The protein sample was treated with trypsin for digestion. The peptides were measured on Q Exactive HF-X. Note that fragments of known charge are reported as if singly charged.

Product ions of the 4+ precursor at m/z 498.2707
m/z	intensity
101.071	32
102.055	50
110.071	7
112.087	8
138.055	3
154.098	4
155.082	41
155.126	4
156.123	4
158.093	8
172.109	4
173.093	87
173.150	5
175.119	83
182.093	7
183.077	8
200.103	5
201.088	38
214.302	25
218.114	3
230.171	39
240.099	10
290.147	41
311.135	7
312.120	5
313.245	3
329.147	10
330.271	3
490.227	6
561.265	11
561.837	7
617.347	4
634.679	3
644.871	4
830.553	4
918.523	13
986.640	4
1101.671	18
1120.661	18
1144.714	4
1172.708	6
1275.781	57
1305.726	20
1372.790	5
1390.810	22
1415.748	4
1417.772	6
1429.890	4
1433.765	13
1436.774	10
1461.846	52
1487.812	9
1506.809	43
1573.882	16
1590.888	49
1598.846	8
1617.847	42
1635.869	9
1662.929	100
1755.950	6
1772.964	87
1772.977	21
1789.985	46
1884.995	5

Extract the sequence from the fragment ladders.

Precursor m/z = 498.2707, charge = 4+, neutral mass = 1989.054 Da.

Beginning at water plus a proton (19.018), read the y ions from the C-terminus:
y1 175.119: +156.101 = R
y2 290.147: +115.028 = D
y4 490.227: +200.080 = tentatively A + E, order unknown
y5 561.265: +71.038 = A
y6 918.523: +357.258 = K(+229.16)
y7 1275.781: +357.258 = K(+229.16)
y8 1390.810: +115.029 = D
y9 1461.846: +71.036 = A
y10 1590.888: +129.042 = E
y12 1789.985: +199.097 = tentatively A + Q, order unknown
Last y ion to MH+: 200.08 = tentatively A + E, order unknown

The b-ion series, read from the N-terminus, with a start of 1.007 (one proton):
b2 201.088: +200.081 = tentatively A + E, order unknown
b3 329.147: +128.059 = Q

Across the two ladders, b 329.147 to the complement of y 1590.888: 71.03 = A

Reading, N- to C-terminus: [200.081 Da]QAEADK[TMT6plex]K[TMT6plex]A[200.080 Da]DR (unresolved stretches are given as masses).

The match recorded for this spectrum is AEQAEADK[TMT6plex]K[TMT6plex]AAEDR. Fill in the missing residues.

200.081: AE, 200.080 by calculation
200.080: AE, 200.080 by calculation
Peptide mass: 1989.053 Da (calculated).

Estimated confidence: 0.99
Labelled peaks:
m/z 101.071: imm. Q
m/z 102.055: imm. E
m/z 112.087: imm. R-NH3
m/z 158.093: y1-NH3
m/z 172.109: internal-QA-CO
m/z 173.093: a2
m/z 175.119: y1
m/z 183.077: b2-H2O
m/z 200.103: internal-QA
m/z 201.088: b2
m/z 230.171: whole tag
m/z 290.147: y2
m/z 311.135: b3-H2O
m/z 312.120: b3-NH3
m/z 329.147: b3
m/z 490.227: y4
m/z 561.265: y5
m/z 830.553: internal-DK[TMT6plex]K[TMT6plex]
m/z 918.523: y6
m/z 1275.781: y7
m/z 1372.790: y8-H2O
m/z 1390.810: y8
m/z 1461.846: y9
m/z 1590.888: y10
m/z 1772.964: y12-NH3
m/z 1789.985: y12